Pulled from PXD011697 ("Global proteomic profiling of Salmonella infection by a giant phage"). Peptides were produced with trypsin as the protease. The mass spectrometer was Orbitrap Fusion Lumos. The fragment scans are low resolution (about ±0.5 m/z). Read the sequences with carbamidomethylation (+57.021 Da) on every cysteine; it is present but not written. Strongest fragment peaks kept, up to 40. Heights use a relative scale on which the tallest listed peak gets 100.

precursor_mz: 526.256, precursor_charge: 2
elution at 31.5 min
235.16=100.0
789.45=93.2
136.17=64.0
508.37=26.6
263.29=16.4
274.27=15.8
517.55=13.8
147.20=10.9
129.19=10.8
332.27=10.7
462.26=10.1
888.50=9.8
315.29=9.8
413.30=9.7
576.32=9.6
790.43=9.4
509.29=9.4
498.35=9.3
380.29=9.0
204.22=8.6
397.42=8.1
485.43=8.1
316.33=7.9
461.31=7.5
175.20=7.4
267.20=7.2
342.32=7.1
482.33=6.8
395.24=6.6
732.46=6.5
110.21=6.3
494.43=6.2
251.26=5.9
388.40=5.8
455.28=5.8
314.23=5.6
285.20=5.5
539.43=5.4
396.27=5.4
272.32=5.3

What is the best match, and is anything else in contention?
YVGGVDEQGK, probability 0.99

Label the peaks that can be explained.
- a2+, 235.16
- y8+, 789.45
- b2+, 263.29
- precursor-H2O++, 517.55
- y1+, 147.20
- y1-H2O+, 129.19
- y3+, 332.27
- y9+, 888.50
- y3-NH3+, 315.29
- y5+, 576.32
- y8+ M+1, 790.43
- y2+, 204.22
- y4+, 461.31
- y8++, 395.24
- y7+, 732.46
- y3-H2O+, 314.23

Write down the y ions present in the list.
y1, y2, y3, y4, y5, y7, y8 and y9.

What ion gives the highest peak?
The peak at m/z 235.16 comes from a2+, that is, the first 2 residues (YV), charge 1+, minus CO.